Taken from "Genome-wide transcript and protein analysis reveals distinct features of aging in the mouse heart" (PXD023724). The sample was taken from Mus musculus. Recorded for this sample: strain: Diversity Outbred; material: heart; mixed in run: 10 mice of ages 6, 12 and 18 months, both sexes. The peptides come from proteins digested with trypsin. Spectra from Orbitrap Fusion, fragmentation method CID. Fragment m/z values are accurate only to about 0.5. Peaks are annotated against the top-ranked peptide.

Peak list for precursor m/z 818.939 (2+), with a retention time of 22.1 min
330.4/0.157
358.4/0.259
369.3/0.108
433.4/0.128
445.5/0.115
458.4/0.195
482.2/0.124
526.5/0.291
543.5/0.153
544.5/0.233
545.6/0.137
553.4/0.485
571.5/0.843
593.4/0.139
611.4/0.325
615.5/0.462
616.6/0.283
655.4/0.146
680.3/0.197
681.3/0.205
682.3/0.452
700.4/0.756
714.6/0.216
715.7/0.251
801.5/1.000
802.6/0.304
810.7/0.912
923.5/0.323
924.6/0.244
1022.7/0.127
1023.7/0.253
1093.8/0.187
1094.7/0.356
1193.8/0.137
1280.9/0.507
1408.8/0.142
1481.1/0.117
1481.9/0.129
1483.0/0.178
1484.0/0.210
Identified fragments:
433.4 y2 +GK(tmt)
593.4 y3 +C(cam)
923.5 y6 +NES
1022.7 y7 +V
1093.8 y8 +A
358.4 b1 +(tmt)-Q
445.5 b2 +S
544.5 b3 +V
615.5 b4 +A
714.6 b5 +V
526.5 b3-H2O
330.4 a1
924.6 y6 isotope
Top candidate: (tmt)-QSVAVNESC(cam)GK(tmt) - 99%
Modifications: a TMT 6/10/11-plex tag on the N-terminus, carbamidomethylation on C9 and a TMT 6/10/11-plex tag on K11; Theoretical neutral mass: 1635.8656 Da; Matched intensity: 24%; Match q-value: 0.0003; Species: Mus musculus; Neutral mass: 1635.863 Da